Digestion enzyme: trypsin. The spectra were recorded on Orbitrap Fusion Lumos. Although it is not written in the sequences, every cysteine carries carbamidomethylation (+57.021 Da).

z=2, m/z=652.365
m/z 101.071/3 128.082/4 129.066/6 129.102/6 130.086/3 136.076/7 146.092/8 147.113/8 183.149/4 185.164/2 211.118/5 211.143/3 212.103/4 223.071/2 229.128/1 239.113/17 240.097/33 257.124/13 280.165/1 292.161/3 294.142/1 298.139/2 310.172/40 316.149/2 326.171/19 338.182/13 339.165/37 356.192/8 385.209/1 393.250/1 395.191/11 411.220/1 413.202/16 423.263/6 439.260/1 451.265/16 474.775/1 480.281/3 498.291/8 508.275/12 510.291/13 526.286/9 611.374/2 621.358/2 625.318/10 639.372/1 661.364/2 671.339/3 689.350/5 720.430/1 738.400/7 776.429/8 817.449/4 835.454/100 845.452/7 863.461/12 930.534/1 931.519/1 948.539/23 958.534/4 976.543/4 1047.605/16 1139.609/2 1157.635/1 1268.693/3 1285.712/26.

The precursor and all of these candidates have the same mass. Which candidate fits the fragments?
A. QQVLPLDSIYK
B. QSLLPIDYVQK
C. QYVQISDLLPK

A, which is QQVLPLDSIYK. Ion matches (b and y): 11 for A, 2 for B and 2 for C.

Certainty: confident
Peak identities:
101.07 → a1
129.10 → y1-18
130.09 → y1-17
136.08 → Imm-Y
147.11 → y1
183.15 → internal LP-28
211.14 → internal LP
229.13 → a2
239.11 → b2-18
240.10 → b2-17
257.12 → b2
298.14 → internal LDS-18
316.15 → internal LDS
326.17 → internal PLD
338.18 → b3-18
339.17 → b3-17
356.19 → b3
413.20 → internal PLDS
423.26 → y3
451.27 → b4-18
474.78 → y8^2
510.29 → y4
526.29 → internal PLDSI
625.32 → y5
689.35 → internal PLDSIY
738.40 → y6
776.43 → b7-18
817.45 → y7-18
835.45 → y7
863.46 → b8-18
930.53 → y8-18
931.52 → y8-17
948.54 → y8
976.54 → b9-18
1047.61 → y9
1139.61 → b10-18